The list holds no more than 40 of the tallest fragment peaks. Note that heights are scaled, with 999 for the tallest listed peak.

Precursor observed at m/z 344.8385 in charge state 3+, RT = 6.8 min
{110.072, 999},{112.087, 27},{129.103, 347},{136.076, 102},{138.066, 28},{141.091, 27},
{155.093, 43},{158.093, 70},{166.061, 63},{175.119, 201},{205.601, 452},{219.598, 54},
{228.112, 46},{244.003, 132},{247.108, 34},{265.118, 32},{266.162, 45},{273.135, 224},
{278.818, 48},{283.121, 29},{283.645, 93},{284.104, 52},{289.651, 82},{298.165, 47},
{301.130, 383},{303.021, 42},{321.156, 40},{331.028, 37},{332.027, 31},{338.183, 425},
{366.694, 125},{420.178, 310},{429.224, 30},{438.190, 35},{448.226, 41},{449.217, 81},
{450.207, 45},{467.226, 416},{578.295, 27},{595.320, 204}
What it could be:
#1 HYHKEYR	99%
Modifications: none | Mass error: -0.0 ppm | Matched intensity: 74% | Bonds covered: 6 of 6 | Stretches of unproven order: none
Matched peaks:
{110.072, 999} [imm(H)],{112.087, 27} [imm(R-NH3)],{129.103, 347} [n/a],{136.076, 102} [imm(Y)],{138.066, 28} [n/a],{141.091, 27} [n/a],
{155.093, 43} [n/a],{158.093, 70} [y1-NH3],{166.061, 63} [n/a],{175.119, 201} [y1],{205.601, 452} [n/a],{219.598, 54} [b3++],
{228.112, 46} [n/a],{244.003, 132} [n/a],{247.108, 34} [n/a],{265.118, 32} [n/a],{266.162, 45} [internal HK],{273.135, 224} [a2],
{278.818, 48} [n/a],{283.121, 29} [b2-H2O],{283.645, 93} [b4++],{284.104, 52} [n/a],{289.651, 82} [y4-NH3++],{298.165, 47} [y4++],
{301.130, 383} [b2],{303.021, 42} [n/a],{321.156, 40} [y2-NH3],{331.028, 37} [n/a],{332.027, 31} [n/a],{338.183, 425} [y2],
{366.694, 125} [y5++],{420.178, 310} [b3-H2O],{429.224, 30} [internal YHK],{438.190, 35} [b3],{448.226, 41} [y6++],{449.217, 81} [y3-H2O],
{450.207, 45} [n/a],{467.226, 416} [y3],{578.295, 27} [y4-NH3],{595.320, 204} [y4]

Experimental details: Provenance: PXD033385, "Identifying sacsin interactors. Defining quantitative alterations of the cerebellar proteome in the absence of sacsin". The study covers Homo sapiens and Mus musculus. Sample details: strain: SH-SY5Y; material: SH-SY5Y cells differentiated into neurons; genotype: wild type; treatment: anti-sacsin immunoprecipitation; extract: sacsin immunoprecipitation eluate; method: Q Exactive HF. The proteins had been digested by trypsin. These are HCD spectra.